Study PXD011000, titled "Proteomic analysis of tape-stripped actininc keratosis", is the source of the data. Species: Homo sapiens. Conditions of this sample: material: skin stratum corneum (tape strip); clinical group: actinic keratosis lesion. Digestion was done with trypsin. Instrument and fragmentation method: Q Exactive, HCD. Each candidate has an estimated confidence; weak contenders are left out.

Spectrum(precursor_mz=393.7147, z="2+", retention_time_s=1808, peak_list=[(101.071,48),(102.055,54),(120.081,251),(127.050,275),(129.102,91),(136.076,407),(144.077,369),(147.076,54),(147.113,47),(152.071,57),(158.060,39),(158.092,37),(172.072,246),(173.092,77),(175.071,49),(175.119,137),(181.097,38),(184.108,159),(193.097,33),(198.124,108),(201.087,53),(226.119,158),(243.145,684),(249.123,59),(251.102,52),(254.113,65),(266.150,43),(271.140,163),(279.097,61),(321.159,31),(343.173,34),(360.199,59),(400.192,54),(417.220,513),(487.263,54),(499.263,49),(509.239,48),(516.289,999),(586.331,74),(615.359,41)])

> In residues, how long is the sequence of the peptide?
It has 7 residues.

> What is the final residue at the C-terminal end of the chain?
Arginine (R)

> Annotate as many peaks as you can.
{"101.07": "Q immonium", "144.08": "a(1)", "158.09": "y(1)-NH3", "172.07": "b(1)", "175.12": "y(1)", "243.15": "a(2)", "254.11": "b(2)-NH3", "271.14": "b(2)", "343.17": "y(3)-NH3", "360.20": "y(3)", "400.19": "y(4)-NH3", "417.22": "y(4)", "499.26": "y(5)-NH3", "516.29": "y(5)", "615.36": "y(6)"}

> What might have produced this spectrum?
  (cam)-NVVGGQR	good

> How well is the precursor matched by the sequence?
Since the calculated m/z is 393.7145, the error works out to +0.6 ppm.

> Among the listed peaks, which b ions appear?
b1 and b2.